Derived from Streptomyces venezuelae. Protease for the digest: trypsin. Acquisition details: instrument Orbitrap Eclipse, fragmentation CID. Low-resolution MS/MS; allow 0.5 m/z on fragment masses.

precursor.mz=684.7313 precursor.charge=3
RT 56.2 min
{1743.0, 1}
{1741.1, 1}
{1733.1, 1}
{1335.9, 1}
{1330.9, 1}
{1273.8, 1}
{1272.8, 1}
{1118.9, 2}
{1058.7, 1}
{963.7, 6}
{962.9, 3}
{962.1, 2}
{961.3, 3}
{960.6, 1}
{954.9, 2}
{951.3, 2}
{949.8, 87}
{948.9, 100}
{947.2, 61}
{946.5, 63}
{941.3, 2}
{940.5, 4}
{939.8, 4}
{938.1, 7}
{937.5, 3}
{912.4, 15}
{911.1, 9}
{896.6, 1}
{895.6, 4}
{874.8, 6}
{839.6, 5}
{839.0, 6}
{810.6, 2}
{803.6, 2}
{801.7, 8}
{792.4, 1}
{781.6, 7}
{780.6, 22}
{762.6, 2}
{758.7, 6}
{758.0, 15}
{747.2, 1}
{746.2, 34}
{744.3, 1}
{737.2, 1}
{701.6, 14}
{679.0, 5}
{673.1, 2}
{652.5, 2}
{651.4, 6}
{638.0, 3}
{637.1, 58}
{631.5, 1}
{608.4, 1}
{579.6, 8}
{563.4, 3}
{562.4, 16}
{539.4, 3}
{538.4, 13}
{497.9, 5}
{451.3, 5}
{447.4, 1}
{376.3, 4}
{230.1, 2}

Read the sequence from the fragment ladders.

Precursor record: m/z 684.7313 | charge 3+ | neutral mass 2051.172 Da.

y series from the C-terminal end, starting value H2O + H+ (19.018):
y1 451.3: +432.3 = K(+304.21)
y2 538.4: +87.1 = S
y3 651.4: +113.0 = L/I
y4 780.6: +129.2 = E
y5 895.6: +115.0 = D
y6 1058.7: +163.1 = Y
What is left from the last y ion to MH+: 993.5 = residues left unassigned

Stepping through the b ions from the N-terminus, beginning from a proton (1.007):
b1 376.3: +375.3 = A with the terminal +304.21
b ion 562.4: +186.1 = maybe W, or A + D, or E + G, or S + V; order not shown
b ion 1272.8: +710.4 = residues left unassigned

Between the cleavages of b 562.4 and y 1058.7, by the precursor mass: 432.1 = K(+304.21)

From these steps alone: [+304.2071]-A[gap 186.1]K[+304.2071]YDELSK[+304.2071]. Any L could be I.

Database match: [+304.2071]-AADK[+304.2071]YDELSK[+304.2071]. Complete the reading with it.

186.1 = AD (calculated 186.064)
Peptide mass: 2051.172 Da (calculated).

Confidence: 0.99
What each peak is: 451.3 = y1 | 538.4 = y2 | 651.4 = y3 | 780.6 = y4 | 895.6 = y5 | 1058.7 = y6 | 746.2 = y7^2 | 803.6 = y8^2 | 839.0 = y9^2 | 376.3 = b1 | 562.4 = b3 | 579.6 = b5^2 | 1272.8 = b6 | 637.1 = b6^2 | 701.6 = b7^2 | 758.0 = b8^2 | 801.7 = b9^2 | 762.6 = y4-H2O | 679.0 = parent-H2O^3 | 539.4 = y2 13C | 563.4 = b3 13C | 652.5 = y3 13C | 781.6 = y4 13C | 896.6 = y5 13C